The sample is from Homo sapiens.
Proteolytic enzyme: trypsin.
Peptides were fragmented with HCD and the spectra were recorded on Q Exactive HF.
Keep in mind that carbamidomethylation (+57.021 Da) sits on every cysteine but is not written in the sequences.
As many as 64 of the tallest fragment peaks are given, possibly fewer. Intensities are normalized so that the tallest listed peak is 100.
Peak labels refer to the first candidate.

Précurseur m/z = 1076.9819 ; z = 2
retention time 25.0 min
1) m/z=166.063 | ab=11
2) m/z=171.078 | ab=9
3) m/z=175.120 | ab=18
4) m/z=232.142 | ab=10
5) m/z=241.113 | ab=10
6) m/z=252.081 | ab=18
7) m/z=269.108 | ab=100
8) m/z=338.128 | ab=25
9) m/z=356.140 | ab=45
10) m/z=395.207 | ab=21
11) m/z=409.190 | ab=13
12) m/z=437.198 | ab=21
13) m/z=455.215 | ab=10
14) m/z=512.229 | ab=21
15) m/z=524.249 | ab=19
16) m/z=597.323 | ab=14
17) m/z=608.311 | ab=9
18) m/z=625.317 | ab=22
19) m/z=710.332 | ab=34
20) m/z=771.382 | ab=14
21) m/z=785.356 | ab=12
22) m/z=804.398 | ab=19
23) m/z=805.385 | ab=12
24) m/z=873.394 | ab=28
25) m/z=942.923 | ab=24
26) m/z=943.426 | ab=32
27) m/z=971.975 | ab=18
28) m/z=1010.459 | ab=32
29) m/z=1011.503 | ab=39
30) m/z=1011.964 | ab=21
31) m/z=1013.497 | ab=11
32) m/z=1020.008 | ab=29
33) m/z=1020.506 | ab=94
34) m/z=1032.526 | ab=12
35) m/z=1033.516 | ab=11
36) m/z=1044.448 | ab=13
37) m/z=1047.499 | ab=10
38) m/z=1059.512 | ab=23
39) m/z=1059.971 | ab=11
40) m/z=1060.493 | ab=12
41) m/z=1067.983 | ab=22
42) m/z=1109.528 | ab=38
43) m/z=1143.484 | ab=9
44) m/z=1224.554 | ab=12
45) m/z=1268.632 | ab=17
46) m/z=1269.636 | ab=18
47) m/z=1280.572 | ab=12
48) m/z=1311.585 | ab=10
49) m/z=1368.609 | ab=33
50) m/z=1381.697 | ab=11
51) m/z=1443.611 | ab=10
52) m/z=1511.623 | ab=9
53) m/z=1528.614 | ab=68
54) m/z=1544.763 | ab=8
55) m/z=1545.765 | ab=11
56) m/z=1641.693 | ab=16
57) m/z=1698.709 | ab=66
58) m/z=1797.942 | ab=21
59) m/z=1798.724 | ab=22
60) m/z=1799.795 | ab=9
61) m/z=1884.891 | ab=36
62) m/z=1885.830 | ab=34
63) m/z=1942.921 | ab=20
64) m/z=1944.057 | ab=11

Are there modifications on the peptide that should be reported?
No, there is none to report.

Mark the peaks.
175.120 [y1 +R] | 232.142 [y2 +G] | 395.207 [y3 +Y] | 524.249 [y4 +E] | 710.332 [y5 +W] | 873.394 [y6 +Y] | 1010.459 [y7 +H] | 1109.528 [y8 +V] | 1224.554 [y9 +D] | 1311.585 [y10 +S] | 1368.609 [y11 +G] | 1528.614 [y12 +C] | 1641.693 [y13 +I] | 942.923 [y16^2 +SVG] | 269.108 [b2 +MH] | 356.140 [b3 +S] | 455.215 [b4 +V] | 512.229 [b5 +G] | 625.317 [b6 +I] | 785.356 [b7 +C] | 1044.448 [b10 +GSD] | 1143.484 [b11 +V] | 1280.572 [b12 +H] | 1443.611 [b13 +Y] | 1511.623 [y12-NH3] | 338.128 [b3-H2O] | 437.198 [b4-H2O] | 241.113 [a2] | 597.323 [a6] | 1067.983 [p-H2O^2] | 943.426 [y16^2 M+1]

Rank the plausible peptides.
MHSVGICGSDVHYWEYGR
Assignment confidence: 0.99

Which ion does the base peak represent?
The ion at m/z 269.108 is b2, corresponding to the first 2 residues (MH), charge 1+.